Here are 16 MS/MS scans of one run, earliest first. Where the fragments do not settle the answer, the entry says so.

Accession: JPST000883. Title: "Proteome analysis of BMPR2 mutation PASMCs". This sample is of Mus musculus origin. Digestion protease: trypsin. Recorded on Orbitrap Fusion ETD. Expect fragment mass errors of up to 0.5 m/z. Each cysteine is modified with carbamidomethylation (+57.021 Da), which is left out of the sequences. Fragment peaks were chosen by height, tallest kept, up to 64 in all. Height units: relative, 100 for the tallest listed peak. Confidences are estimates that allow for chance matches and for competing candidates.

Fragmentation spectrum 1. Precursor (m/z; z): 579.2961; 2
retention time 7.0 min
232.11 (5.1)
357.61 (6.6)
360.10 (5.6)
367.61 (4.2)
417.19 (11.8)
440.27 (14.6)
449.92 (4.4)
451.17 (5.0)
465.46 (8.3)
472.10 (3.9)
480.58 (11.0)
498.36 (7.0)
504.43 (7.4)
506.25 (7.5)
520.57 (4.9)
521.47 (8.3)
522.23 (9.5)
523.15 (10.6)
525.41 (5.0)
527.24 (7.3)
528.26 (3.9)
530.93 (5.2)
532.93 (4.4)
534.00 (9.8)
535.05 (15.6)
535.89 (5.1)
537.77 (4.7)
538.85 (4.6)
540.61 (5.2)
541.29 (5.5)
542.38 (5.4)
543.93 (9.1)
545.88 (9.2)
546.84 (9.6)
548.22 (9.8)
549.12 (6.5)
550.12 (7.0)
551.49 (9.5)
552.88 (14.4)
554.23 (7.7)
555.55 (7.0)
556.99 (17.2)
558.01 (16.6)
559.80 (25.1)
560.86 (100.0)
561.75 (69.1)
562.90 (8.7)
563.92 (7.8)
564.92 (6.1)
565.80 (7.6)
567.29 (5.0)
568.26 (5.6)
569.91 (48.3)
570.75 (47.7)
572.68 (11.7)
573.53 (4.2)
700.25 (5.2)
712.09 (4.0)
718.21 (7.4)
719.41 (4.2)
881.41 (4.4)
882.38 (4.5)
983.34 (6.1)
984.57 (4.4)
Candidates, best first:
- CVSTGGRPPAR [0.90]
Modifications: only the fixed ones
Labelled peaks:
* 232.11 = a2
* 440.27 = y4
* 569.91 = precursor-H2O^2+
* 700.25 = b7-H2O
* 718.21 = b7
* 881.41 = y9-NH3
* 983.34 = b10

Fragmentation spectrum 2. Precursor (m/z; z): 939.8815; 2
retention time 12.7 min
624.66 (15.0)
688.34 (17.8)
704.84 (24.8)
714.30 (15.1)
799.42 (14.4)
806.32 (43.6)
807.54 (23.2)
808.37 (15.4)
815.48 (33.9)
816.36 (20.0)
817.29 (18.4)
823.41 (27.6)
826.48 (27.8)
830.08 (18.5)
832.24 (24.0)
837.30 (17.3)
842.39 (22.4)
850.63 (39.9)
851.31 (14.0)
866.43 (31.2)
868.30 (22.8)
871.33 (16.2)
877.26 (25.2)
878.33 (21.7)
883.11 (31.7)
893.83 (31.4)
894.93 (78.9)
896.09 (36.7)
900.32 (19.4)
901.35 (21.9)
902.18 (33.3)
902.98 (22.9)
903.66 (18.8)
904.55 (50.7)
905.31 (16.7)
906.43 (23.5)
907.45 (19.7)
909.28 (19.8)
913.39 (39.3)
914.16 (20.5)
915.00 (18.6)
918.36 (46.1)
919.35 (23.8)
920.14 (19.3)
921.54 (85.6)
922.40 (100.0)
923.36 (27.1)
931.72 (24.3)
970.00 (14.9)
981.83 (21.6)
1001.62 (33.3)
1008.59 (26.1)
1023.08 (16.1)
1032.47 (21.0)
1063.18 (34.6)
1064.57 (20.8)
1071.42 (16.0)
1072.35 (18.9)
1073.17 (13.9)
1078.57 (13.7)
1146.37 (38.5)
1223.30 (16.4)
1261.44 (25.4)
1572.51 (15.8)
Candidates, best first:
- TNECLDNNGGCSHICK [0.90]
Modifications: only the fixed ones
Labelled peaks:
* 832.24 = y14^2+
* 900.32 = y8-H2O
* 901.35 = y8-NH3
* 918.36 = y8
* 919.35 = y8 isotope
* 1032.47 = y9
* 1146.37 = y10
* 1261.44 = y11
* 1572.51 = b14

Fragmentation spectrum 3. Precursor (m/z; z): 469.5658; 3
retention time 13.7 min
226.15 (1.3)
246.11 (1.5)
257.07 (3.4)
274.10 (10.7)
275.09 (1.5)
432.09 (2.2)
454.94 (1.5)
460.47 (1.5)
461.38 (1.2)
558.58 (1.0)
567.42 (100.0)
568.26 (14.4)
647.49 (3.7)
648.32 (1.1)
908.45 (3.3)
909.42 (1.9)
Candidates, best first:
- YTTNSSADHRVR [0.45]
Labelled peaks:
* 257.07 = y2-NH3
* 274.10 = y2
* 567.42 = y4 or b10^2+

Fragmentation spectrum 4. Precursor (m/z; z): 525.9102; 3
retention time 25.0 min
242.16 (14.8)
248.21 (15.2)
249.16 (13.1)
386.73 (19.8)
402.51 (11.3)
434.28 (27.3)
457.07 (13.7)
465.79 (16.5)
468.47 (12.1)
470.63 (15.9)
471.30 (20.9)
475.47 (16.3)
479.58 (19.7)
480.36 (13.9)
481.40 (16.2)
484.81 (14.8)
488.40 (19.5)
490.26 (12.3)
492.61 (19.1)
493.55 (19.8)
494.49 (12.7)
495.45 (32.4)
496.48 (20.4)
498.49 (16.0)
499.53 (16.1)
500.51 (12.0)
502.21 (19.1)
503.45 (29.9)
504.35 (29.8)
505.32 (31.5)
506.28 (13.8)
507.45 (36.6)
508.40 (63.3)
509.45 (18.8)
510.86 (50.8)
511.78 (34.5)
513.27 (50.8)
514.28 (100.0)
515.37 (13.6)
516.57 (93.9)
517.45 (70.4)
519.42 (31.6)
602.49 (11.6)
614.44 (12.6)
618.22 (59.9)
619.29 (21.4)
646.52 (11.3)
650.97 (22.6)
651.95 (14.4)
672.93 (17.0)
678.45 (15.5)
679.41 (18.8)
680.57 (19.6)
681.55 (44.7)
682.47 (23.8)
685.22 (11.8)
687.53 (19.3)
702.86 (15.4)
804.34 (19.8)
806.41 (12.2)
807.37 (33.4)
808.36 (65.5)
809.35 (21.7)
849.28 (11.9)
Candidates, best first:
- NTQINNSWGQEER [0.90]
Modifications: none
Labelled peaks:
* 386.73 = b7^2+
* 503.45 = y8^2+
* 508.40 = b9^2+
* 618.22 = y5
* 619.29 = y5 isotope
* 685.22 = b6
* 804.34 = y6

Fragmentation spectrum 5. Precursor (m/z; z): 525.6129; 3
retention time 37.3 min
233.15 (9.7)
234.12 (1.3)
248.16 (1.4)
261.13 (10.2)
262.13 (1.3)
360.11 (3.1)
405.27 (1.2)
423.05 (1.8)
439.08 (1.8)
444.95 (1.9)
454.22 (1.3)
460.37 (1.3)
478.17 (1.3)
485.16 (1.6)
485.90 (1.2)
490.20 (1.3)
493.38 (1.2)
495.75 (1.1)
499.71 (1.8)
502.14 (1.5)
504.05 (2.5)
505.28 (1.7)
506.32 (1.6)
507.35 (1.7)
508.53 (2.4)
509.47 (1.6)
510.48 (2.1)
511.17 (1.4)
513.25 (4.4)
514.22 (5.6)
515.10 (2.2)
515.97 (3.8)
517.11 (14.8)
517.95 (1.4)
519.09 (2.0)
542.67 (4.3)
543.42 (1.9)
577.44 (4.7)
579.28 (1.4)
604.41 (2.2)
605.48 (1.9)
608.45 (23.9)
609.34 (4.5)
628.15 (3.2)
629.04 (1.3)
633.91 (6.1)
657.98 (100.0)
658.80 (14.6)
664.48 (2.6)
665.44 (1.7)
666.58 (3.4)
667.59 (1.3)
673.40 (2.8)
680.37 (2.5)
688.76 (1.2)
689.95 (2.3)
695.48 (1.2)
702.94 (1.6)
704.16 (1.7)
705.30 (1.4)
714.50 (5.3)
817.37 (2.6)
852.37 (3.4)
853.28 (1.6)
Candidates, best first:
- FLVMDAAGPPKAETK [0.99]
Modifications: none
Labelled peaks:
* 233.15 = a2
* 261.13 = b2
* 542.67 = y11^2+
* 608.45 = y12^2+
* 657.98 = y13^2+
* 664.48 = b13^2+
* 673.40 = y6
* 714.50 = y14^2+

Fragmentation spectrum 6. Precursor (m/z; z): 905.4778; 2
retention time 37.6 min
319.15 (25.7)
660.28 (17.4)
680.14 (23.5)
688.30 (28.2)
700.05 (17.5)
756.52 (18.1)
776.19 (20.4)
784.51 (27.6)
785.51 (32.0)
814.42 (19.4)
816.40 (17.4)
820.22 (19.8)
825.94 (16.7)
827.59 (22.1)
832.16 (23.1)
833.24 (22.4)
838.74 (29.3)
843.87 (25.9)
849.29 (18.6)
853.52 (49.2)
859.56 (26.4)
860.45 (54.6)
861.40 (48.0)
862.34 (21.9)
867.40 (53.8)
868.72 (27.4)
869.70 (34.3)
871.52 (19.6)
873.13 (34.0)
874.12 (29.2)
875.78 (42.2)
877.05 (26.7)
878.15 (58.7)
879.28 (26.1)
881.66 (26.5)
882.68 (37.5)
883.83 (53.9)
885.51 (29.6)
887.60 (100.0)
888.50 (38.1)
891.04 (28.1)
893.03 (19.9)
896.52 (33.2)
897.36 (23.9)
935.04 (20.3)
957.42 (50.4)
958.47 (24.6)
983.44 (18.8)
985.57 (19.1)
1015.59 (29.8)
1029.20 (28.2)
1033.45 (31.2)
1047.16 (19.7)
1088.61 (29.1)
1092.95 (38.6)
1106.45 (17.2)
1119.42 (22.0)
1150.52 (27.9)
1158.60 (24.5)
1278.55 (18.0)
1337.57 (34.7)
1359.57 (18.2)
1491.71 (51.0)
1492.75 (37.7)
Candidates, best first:
- NQVLRLEPTVPEDSGR [0.90]
Modifications: none
Labelled peaks:
* 319.15 = y3
* 660.28 = y6
* 784.51 = y14^2+
* 853.52 = b7
* 860.45 = y8
* 896.52 = precursor-H2O^2+
* 957.42 = y9
* 958.47 = y9 isotope
* 1150.52 = b10
* 1359.57 = b12-NH3
* 1491.71 = b13
* 1492.75 = b13 isotope

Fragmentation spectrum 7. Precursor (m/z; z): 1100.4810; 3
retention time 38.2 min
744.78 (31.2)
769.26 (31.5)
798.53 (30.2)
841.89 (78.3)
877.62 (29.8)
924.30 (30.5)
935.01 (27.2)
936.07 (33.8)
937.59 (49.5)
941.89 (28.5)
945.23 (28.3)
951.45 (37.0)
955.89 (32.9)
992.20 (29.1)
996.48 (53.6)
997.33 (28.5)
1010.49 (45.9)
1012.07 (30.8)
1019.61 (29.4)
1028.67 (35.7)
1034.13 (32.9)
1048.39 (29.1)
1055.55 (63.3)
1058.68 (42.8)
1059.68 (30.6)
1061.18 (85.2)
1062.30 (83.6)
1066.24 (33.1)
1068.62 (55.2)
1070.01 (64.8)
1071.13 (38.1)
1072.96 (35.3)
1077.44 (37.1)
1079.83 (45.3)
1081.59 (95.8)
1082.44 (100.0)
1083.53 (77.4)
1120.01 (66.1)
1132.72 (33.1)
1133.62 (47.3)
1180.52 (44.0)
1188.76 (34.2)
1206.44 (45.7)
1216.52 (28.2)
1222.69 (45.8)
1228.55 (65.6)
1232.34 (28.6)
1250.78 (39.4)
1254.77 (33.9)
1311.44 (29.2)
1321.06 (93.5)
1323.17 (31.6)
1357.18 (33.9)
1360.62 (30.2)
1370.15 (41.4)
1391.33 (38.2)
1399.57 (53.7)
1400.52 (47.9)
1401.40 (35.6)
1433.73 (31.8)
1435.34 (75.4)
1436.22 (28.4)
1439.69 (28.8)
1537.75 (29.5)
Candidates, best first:
- ESTLASCSSNGWGVTDCKHTEDVGVVCSEK [0.90]
Modifications: only the fixed ones
Labelled peaks:
* 769.26 = b15^2+
* 877.62 = y8
* 992.20 = y9
* 1010.49 = y18^2+
* 1222.69 = y11
* 1232.34 = y22^2+
* 1399.57 = y25^2+
* 1435.34 = y26^2+
* 1537.75 = b15

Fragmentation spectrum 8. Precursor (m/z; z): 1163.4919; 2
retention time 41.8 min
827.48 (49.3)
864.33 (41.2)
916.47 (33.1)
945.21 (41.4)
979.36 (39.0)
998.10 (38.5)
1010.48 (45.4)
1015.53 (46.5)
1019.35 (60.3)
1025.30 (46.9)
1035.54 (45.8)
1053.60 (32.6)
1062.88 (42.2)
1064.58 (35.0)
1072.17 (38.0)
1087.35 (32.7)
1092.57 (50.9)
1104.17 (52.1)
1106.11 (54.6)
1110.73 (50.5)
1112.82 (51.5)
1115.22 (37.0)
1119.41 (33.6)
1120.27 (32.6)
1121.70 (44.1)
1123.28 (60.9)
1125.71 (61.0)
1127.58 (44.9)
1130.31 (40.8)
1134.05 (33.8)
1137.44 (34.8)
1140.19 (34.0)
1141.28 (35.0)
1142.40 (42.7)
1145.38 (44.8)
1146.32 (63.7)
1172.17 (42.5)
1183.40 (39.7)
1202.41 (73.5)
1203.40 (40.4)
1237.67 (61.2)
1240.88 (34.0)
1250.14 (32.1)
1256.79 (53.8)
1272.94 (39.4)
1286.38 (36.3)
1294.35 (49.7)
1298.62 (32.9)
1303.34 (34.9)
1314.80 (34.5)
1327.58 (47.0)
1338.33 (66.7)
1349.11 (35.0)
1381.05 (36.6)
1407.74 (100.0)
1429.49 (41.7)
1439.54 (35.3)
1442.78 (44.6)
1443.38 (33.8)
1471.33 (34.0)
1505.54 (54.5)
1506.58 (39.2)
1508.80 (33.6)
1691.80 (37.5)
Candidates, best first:
- CVQSCSVSYYLDHSSEGGYK [0.90]
Modifications: only the fixed ones
Labelled peaks:
* 864.33 = y8
* 979.36 = y9
* 1092.57 = y10
* 1505.54 = y13
* 1506.58 = y13 isotope
* 1691.80 = y15

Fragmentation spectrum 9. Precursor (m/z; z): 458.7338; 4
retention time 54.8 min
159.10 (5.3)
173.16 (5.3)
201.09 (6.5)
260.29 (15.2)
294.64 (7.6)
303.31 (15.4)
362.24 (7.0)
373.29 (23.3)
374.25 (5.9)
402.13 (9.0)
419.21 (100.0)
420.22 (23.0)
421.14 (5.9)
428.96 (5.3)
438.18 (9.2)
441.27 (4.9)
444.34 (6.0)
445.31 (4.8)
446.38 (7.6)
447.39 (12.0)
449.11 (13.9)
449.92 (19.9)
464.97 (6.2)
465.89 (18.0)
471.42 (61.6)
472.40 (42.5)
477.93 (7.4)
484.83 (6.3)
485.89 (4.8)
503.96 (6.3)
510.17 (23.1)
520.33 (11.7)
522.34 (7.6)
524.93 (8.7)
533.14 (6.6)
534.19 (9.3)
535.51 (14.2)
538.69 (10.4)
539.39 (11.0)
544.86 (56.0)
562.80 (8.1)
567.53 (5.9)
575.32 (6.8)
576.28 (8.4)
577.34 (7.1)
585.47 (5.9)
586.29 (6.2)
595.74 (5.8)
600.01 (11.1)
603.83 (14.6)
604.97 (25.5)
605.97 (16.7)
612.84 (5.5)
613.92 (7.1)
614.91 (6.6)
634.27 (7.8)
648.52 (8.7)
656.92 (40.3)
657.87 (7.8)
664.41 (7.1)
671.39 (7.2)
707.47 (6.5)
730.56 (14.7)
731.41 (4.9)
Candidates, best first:
- SIYGEKFEDENFILK [0.90]
- MQLKPM(+15.99)EINPEMLNK [0.05]
The fragments do not clearly separate these candidates.
Modifications: none
Labelled peaks for the leading candidate:
* 173.16 = a2
* 201.09 = b2
* 260.29 = y2
* 373.29 = y3
* 374.25 = y3 isotope
* 471.42 = y11^3+
* 477.93 = b8^2+
* 520.33 = y4
* 535.51 = b9^2+
* 544.86 = y13^3+
* 600.01 = b10^2+
* 634.27 = y5
* 656.92 = b11^2+
* 730.56 = b12^2+

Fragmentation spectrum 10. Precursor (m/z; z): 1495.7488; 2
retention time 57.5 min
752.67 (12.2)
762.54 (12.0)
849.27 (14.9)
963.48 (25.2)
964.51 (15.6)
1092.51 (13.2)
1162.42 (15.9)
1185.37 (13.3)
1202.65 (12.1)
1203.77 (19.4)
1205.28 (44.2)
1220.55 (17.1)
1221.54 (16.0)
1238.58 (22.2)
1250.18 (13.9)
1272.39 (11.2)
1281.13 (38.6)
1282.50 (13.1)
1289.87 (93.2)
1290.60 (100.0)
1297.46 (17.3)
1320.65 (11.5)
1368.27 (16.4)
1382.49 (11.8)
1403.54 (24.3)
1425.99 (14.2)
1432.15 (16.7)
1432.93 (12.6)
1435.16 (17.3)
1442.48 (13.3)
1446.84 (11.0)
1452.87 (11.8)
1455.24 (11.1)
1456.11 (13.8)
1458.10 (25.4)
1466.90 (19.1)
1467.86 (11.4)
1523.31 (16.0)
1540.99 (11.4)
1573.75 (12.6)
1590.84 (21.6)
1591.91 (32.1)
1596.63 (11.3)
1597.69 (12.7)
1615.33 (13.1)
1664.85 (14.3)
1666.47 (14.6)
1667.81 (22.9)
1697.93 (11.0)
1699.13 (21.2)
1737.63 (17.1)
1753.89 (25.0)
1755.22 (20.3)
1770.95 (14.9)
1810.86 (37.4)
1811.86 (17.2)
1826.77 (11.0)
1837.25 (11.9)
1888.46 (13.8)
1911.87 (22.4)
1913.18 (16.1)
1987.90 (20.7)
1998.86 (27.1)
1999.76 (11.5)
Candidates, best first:
- AGGAGVPAFYTSTGYGTLVQEGGSPIKYNK [0.99]
Modifications: none
Labelled peaks:
* 762.54 = y6
* 963.48 = y9
* 964.51 = y9 isotope
* 1092.51 = y10
* 1162.42 = b13-H2O
* 1205.28 = y22^2+
* 1220.55 = y11
* 1221.54 = y11 isotope
* 1289.87 = y24^2+
* 1573.75 = y15-NH3
* 1590.84 = y15
* 1753.89 = y16
* 1770.95 = b19
* 1810.86 = y17
* 1811.86 = y17 isotope
* 1911.87 = y18
* 1998.86 = y19
* 1999.76 = y19 isotope

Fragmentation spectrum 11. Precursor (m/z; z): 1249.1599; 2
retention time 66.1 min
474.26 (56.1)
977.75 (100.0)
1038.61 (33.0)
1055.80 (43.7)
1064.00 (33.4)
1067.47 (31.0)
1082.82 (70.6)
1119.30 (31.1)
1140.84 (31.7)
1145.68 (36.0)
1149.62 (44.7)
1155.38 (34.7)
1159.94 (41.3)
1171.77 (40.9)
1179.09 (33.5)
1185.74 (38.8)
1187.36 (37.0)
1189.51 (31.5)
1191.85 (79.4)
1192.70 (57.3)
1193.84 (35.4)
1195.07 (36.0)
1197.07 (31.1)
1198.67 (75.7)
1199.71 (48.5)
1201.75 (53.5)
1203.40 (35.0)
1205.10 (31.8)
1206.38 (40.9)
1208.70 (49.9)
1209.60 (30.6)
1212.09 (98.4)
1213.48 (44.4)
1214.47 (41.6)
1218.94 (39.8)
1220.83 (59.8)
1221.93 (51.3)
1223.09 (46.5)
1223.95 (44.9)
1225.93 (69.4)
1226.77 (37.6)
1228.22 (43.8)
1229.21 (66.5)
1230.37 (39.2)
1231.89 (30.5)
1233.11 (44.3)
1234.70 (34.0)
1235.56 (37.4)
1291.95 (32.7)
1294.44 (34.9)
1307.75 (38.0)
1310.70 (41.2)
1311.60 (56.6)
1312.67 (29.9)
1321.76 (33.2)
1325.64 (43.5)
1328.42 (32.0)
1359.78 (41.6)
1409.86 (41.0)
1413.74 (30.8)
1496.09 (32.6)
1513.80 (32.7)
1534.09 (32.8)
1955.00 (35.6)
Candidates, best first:
- DMSPLPESEVTLGKDVVILPETK [0.90]
Modifications: none
Labelled peaks:
* 474.26 = y4
* 977.75 = y18^2+
* 1067.47 = b10-H2O
* 1082.82 = y20^2+
* 1191.85 = y22^2+
* 1198.67 = y11
* 1199.71 = y11 isotope
* 1311.60 = y12
* 1312.67 = y12 isotope

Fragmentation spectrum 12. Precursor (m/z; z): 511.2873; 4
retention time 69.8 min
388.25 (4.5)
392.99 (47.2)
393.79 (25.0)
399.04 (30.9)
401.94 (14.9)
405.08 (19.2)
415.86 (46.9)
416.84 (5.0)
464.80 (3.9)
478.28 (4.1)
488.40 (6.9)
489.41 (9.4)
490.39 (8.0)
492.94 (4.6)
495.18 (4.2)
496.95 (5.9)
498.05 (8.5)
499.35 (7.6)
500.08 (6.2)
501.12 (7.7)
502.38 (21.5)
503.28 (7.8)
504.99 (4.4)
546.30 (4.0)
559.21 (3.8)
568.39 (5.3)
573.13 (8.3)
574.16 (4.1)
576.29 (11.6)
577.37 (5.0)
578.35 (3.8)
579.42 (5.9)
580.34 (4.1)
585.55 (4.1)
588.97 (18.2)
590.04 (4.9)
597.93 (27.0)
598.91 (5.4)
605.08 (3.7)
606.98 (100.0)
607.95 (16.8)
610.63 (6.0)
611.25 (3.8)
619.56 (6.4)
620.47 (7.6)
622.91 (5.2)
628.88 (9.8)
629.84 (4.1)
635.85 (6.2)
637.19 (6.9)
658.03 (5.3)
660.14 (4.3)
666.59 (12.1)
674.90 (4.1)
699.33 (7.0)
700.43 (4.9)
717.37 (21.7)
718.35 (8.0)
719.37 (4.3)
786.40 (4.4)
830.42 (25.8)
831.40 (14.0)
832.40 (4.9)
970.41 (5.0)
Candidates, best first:
- IAQFLSGIPETVPLSTVNR [0.90]
Modifications: none
Labelled peaks:
* 388.25 = y3
* 415.86 = b8^2+
* 576.29 = y5
* 577.37 = y5 isotope
* 597.93 = y11-H2O^2+
* 606.98 = y11^2+
* 628.88 = b12^2+
* 699.33 = b7-H2O
* 717.37 = b7
* 718.35 = b7 isotope
* 786.40 = y7
* 830.42 = b8
* 831.40 = b8 isotope

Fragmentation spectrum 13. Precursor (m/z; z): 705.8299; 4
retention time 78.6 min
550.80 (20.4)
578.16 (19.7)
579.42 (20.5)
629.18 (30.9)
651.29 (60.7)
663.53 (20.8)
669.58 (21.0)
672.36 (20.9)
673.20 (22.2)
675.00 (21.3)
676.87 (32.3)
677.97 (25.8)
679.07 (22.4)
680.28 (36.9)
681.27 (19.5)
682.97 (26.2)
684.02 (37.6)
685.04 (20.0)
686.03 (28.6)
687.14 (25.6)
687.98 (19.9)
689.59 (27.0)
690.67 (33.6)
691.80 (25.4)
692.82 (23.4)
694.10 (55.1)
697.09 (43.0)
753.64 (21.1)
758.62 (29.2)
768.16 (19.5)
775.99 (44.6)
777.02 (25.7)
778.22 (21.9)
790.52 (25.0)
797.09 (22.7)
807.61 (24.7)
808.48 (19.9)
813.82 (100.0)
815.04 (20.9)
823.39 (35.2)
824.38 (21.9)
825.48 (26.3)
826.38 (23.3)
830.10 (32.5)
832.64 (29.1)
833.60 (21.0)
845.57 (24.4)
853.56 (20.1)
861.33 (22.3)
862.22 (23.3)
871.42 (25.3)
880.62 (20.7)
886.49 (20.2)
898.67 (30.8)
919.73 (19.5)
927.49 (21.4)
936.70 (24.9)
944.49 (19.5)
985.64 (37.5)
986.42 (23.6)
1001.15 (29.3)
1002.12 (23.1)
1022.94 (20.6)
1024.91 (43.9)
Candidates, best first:
- IGGELEEQAVMLDDFSHELESTQSR [0.90]
Modifications: none
Labelled peaks:
* 578.16 = y5
* 775.99 = y13^2+
* 832.64 = y14^2+
* 936.70 = b17^2+
* 1001.15 = b18^2+

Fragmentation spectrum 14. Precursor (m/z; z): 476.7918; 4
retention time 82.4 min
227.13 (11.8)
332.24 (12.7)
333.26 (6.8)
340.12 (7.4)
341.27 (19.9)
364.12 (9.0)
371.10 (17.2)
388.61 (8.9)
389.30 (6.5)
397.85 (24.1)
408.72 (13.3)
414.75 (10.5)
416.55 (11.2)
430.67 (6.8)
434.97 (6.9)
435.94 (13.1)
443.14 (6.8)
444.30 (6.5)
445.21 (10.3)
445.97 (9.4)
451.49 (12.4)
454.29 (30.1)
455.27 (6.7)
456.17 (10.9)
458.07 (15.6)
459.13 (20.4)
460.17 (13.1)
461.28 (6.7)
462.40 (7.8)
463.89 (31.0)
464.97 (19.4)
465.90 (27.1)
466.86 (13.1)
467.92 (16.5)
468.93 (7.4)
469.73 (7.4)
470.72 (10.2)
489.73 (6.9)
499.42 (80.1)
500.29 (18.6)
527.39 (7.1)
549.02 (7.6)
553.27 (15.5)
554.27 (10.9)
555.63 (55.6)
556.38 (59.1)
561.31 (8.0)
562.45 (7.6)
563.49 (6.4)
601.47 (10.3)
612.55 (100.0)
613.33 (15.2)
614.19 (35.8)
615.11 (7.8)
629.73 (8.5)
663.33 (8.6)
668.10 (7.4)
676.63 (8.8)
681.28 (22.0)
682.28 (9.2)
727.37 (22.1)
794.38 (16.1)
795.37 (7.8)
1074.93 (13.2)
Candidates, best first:
- QLPDVQLLAQQLLLRR [0.90]
Modifications: none
Labelled peaks:
* 371.10 = y9^3+
* 408.72 = y10^3+
* 445.21 = b8-H2O^2+
* 451.49 = y11^3+
* 454.29 = b4 or b8^2+
* 463.89 = y7^2+
* 489.73 = b9^2+
* 499.42 = y8^2+
* 553.27 = b5
* 555.63 = y9^2+
* 612.55 = y10^2+
* 663.33 = b6-H2O
* 676.63 = y11^2+
* 681.28 = b6
* 682.28 = b6 isotope
* 794.38 = b7
* 795.37 = b7 isotope

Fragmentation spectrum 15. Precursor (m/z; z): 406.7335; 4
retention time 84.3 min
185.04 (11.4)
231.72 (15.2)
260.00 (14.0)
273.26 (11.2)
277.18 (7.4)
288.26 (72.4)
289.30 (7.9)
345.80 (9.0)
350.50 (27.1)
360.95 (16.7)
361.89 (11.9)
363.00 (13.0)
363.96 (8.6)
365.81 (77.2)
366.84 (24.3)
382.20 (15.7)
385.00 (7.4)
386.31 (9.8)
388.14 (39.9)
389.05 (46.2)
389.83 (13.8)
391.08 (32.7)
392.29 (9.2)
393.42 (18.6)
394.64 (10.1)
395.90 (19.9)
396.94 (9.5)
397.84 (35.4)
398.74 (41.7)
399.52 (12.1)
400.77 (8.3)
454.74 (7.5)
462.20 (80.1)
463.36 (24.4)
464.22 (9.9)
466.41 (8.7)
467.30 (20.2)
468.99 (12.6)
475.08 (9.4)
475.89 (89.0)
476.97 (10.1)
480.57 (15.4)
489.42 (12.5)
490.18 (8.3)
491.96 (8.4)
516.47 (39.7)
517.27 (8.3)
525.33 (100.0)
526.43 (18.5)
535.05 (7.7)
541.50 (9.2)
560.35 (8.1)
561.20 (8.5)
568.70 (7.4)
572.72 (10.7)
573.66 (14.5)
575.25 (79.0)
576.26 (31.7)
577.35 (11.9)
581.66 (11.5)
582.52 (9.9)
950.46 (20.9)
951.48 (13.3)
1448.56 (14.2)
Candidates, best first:
- ALTGHLEEVVLAMLK [0.99]
Modifications: none
Labelled peaks:
* 185.04 = b2
* 231.72 = y4^2+ or b5-H2O^2+
* 260.00 = y2
* 288.26 = y5^2+
* 391.08 = y3
* 462.20 = y4
* 463.36 = y4 isotope
* 475.89 = b9^2+
* 480.57 = y13^3+
* 516.47 = y9^2+
* 525.33 = b10^2+
* 572.72 = y10^2+ or b11-H2O^2+
* 575.25 = y5
* 576.26 = y5 isotope
* 581.66 = b11^2+
* 950.46 = b9
* 951.48 = b9 isotope

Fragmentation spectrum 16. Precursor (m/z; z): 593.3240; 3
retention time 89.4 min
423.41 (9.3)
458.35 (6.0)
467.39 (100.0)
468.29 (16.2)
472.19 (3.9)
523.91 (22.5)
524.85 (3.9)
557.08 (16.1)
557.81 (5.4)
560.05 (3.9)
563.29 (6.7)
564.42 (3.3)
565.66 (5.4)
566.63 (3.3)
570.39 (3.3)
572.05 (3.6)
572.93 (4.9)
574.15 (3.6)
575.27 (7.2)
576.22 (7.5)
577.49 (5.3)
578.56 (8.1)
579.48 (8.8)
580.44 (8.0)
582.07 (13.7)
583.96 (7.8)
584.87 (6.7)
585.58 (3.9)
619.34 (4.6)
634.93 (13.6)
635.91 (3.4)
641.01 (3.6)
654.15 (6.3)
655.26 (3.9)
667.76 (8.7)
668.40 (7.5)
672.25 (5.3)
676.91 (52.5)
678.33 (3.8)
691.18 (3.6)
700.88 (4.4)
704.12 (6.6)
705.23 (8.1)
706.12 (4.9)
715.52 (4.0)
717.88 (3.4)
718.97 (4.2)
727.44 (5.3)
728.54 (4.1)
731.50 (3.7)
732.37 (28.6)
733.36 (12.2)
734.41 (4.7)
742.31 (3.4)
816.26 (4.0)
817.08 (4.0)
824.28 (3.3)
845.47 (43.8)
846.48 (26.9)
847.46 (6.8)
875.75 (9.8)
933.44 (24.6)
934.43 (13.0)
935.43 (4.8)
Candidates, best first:
- GPGLFFILPCTDSLIK [0.90]
Modifications: only the fixed ones
Labelled peaks:
* 423.41 = b8^2+
* 467.39 = y8^2+
* 472.19 = b5
* 523.91 = y9^2+
* 575.27 = y5
* 619.34 = b6
* 732.37 = b7
* 733.36 = b7 isotope
* 845.47 = b8
* 846.48 = b8 isotope
* 933.44 = y8
* 934.43 = y8 isotope